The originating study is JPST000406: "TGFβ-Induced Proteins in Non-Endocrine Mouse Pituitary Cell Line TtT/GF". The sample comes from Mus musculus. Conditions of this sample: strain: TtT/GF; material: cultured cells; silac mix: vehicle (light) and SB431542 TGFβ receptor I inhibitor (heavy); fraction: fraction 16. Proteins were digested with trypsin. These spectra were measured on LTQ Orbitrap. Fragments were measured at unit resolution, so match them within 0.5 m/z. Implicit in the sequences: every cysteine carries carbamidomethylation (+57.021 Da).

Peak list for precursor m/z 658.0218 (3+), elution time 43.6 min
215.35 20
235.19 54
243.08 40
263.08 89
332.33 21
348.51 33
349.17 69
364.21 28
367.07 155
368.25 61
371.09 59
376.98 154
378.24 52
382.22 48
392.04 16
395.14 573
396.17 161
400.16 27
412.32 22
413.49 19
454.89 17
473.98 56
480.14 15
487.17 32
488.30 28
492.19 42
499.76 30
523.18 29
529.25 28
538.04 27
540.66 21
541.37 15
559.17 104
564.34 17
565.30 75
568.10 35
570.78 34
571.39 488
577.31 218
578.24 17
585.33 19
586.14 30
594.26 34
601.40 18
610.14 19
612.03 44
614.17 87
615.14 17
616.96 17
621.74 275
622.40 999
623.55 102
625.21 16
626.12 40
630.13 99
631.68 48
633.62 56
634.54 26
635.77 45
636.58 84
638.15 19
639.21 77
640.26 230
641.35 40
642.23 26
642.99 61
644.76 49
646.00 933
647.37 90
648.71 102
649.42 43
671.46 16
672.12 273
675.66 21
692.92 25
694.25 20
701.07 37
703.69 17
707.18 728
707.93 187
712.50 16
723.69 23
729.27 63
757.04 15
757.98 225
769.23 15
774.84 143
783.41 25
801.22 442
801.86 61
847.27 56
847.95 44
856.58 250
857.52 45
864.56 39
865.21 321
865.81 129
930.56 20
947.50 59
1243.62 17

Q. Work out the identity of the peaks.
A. 412.32 y3; 947.50 y7; 622.40 y10^2; 672.12 y11^2; 707.18 y12^2; 757.98 y13^2; 801.22 y14^2; 865.21 y15^2; 577.31 y15^3; 243.08 b2; 371.09 b3; 559.17 b5; 729.27 b7; 847.95 b15^2; 856.58 y15-18^2; 630.13 b6 or b12^2

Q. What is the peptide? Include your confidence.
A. LEQSTAVPAQPHWDK[+6.0201]PR[+6.0201]
Confidence in the match: 99%

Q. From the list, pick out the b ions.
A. b2, b3, b5, b7 and b15.